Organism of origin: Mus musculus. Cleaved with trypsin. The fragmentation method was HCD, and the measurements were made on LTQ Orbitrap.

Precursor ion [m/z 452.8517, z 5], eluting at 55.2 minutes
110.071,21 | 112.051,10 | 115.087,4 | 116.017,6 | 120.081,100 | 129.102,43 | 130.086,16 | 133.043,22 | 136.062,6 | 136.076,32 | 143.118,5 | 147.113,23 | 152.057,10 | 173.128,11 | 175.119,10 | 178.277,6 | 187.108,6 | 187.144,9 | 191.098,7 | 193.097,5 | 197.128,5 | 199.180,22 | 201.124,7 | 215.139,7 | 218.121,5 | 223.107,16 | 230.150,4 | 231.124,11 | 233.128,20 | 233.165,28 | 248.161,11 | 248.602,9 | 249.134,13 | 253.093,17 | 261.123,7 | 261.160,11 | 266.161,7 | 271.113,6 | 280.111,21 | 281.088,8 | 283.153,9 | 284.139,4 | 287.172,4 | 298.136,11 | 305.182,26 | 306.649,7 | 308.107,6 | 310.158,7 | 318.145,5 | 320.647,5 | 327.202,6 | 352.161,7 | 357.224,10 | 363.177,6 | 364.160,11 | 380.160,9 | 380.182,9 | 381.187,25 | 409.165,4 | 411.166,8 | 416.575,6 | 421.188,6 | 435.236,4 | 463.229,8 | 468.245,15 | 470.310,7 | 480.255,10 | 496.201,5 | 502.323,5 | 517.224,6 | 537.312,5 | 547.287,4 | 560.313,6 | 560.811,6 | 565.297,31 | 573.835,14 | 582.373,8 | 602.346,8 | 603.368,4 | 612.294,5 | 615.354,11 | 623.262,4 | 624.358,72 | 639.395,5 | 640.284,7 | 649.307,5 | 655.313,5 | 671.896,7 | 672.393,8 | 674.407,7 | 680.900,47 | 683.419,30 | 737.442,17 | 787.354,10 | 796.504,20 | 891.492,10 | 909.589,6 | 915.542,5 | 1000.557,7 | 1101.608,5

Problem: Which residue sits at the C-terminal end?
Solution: It is lysine (K).

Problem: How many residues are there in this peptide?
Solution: 19 residues in total.

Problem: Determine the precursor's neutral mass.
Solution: 2259.222 Da, obtained as 5 × (m/z − 1.00728).

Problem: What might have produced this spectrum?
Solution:
1) KHDVC[+57.0215]FLITVRPTKPYGTK, secure

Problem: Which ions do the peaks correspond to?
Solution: immonium H = 110.071, immonium F = 120.081, y1-H2O = 129.102, y1-NH3 = 130.086, immonium C(cam) = 133.043, immonium Y = 136.076, y1 = 147.113, internal TV-CO = 173.128, internal IT-CO = 187.144, b3^2 = 191.098, internal IT-H2O = 197.128, internal TV = 201.124, internal IT = 215.139, y2-H2O = 230.150, internal PY-CO = 233.128, internal FL-CO = 233.165, y2 = 248.161, b2-NH3 = 249.134, internal HD = 253.093, internal PY = 261.123, internal FL = 261.160, b2 = 266.161, internal C[+57.0215]F-CO = 280.111, y5^2 = 283.153, y3-H2O = 287.172, y3 = 305.182, internal C[+57.0215]F = 308.107, internal PYG = 318.145, b5^2 = 320.647, internal PTK = 327.202, internal HDV = 352.161, internal TVR = 357.224, b3-H2O = 363.177, b3-NH3 = 364.160, b3 = 381.187, y11^3 = 416.575, internal C[+57.0215]FL = 421.188, b4-NH3 = 463.229, y4 = 468.245, internal ITVR = 470.310, b4 = 480.255, y5-H2O = 547.287, y5 = 565.297, y10^2 = 573.835, a5 = 612.294, y11-H2O^2 = 615.354, b5-NH3 = 623.262, y11^2 = 624.358, b5 = 640.284, y12-H2O^2 = 671.896, y12-NH3^2 = 672.393, y12^2 = 680.900, y13^2 = 737.442, b6 = 787.354, y8 = 891.492

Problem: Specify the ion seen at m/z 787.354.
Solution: The peak at m/z 787.354 belongs to b6, i.e. the first 6 residues (KHDVCF), charge 1+.

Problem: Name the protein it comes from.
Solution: RNA helicase aquarius (Aqr, Q8CFQ3), residues 558 to 576.